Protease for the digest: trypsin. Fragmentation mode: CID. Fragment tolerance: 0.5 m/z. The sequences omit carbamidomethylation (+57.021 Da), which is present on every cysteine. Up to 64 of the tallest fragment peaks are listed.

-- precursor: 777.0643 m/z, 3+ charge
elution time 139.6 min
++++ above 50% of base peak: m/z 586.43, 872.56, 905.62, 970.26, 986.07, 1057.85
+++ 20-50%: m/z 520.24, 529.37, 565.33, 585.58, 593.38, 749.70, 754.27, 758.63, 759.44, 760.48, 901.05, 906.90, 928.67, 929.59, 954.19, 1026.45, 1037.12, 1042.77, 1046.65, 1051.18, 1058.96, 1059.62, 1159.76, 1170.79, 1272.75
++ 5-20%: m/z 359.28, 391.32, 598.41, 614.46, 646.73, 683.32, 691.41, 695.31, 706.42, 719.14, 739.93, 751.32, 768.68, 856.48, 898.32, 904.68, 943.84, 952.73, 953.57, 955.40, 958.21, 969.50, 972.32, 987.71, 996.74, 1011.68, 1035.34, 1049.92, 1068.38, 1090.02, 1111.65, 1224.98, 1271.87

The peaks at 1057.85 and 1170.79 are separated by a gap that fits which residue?
The distance between the peaks is 112.94, which fits the residue mass of leucine or isoleucine (L/I), 113.08.

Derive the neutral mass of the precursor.
It is 2328.171 Da, since (m/z − 1.00728) × 3 gives that value.

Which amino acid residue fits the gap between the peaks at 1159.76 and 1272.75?
It works out to 112.99, which fits leucine or isoleucine (L/I) (residue mass 113.08).

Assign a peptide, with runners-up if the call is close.
#1 NYIEPVSDQIIEDNLGGIFGK[+8.0142] - 99%

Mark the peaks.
[(359.28, "y3"), (586.43, "y6"), (928.67, "y9"), (1057.85, "y10"), (1170.79, "y11"), (706.42, "y13++"), (905.62, "y17++"), (970.26, "y18++"), (391.32, "b3"), (520.24, "b4"), (1046.65, "b9"), (1159.76, "b10"), (1272.75, "b11"), (872.56, "b15++"), (901.05, "b16++"), (929.59, "b17++"), (986.07, "b18++"), (1059.62, "b19++"), (529.37, "y5 or y10++"), (1058.96, "y10 isotope")]

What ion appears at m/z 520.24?
The signal at m/z 520.24 is annotated b4: the first 4 residues (NYIE), charge 1+.